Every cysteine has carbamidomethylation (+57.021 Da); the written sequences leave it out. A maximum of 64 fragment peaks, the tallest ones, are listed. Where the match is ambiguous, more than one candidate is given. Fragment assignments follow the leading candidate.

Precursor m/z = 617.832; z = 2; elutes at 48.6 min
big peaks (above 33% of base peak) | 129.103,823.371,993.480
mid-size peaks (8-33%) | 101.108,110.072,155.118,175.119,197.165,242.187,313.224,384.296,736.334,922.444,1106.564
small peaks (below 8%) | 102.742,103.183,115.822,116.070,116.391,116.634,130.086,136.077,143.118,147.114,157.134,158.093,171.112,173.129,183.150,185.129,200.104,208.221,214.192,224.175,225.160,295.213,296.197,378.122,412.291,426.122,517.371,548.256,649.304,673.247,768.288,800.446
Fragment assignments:
m/z 175.119: y(1) +R
m/z 548.256: y(6)
m/z 649.304: y(7) +T
m/z 736.334: y(8) +S
m/z 823.371: y(9) +S
m/z 922.444: y(10) +V
m/z 993.480: y(11) +A
m/z 1106.564: y(12) +L
m/z 242.187: b(2) +KL
m/z 313.224: b(3) +A
m/z 412.291: b(4) +V
m/z 158.093: y(1)-NH3
m/z 224.175: b(2)-H2O
m/z 225.160: b(2)-NH3
m/z 295.213: b(3)-H2O
m/z 296.197: b(3)-NH3
m/z 800.446: b(8)-H2O
m/z 101.108: a(1)
m/z 214.192: a(2)
m/z 384.296: a(4)
m/z 143.118: internal AV-CO
m/z 157.134: internal LA-CO
m/z 171.112: internal AV
m/z 185.129: internal LA
Candidate peptides:
1. KLAVSSTMGGGAR	99%
Elemental formula: C50H91N17O17S; Monoisotopic mass: 1233.6500 Da; Matched intensity: 57%; Backbone bonds with an ion: 8 of 12; Protein match: Large ribosomal subunit protein uL1 (rplA, Q7WRE2); Protein positions: 211-223; Precursor neutral mass: 1233.649 Da; Residues the ladder does not order: M8-A12

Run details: The origin of the sample is Bordetella bronchiseptica. Conditions of this sample: material: cells; medium: Stainer-Scholte medium. The digesting enzyme was trypsin. MS/MS acquired on Q Exactive.